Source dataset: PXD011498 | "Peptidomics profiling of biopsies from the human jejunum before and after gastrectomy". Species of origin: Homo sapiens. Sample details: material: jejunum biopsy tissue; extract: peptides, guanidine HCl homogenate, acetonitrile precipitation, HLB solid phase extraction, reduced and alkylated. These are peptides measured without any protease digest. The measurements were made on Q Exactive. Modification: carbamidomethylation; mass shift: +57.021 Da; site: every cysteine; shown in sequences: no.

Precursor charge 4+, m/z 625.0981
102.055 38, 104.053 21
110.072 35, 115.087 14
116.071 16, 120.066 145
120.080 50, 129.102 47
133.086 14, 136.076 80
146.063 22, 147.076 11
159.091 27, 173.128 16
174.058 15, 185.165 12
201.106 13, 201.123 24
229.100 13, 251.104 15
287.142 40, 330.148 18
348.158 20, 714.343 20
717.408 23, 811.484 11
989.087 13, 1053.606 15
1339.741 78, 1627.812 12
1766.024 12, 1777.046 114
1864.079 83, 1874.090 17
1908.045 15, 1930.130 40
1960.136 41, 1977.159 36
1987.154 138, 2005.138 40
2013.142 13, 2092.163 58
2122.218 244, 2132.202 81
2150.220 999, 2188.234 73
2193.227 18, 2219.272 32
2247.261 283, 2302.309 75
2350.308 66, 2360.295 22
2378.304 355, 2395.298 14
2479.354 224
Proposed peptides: {"(ac)-MLSPKDILRKDLKLVHGYPMT": 0.90}
Modifications: acetylation on the N-terminus; Monoisotopic mass: 2496.3597 Da; Error: +1.5 ppm; Matched intensity: 74%; Measured neutral mass: 2496.363 Da
Explained peaks:
120.066	y1
251.104	y2
348.158	y3
174.058	b1
287.142	b2
714.343	b6
1339.741	b11
1930.130	b16
1987.154	b17
2150.220	b18
717.408	b18+++
2247.261	b19
2378.304	b20
102.055	y1-H2O
330.148	y3-H2O
1766.024	y15-H2O
1053.606	y18-H2O++
2193.227	y19-H2O
2132.202	b18-H2O
2360.295	b20-H2O
146.063	a1
2122.218	a18
2219.272	a19
2350.308	a20
173.128	internal-LS-CO
201.106	internal-PM-CO
201.123	internal-LS
229.100	internal-PM
104.053	Imm-M
110.072	Imm-H
136.076	Imm-Y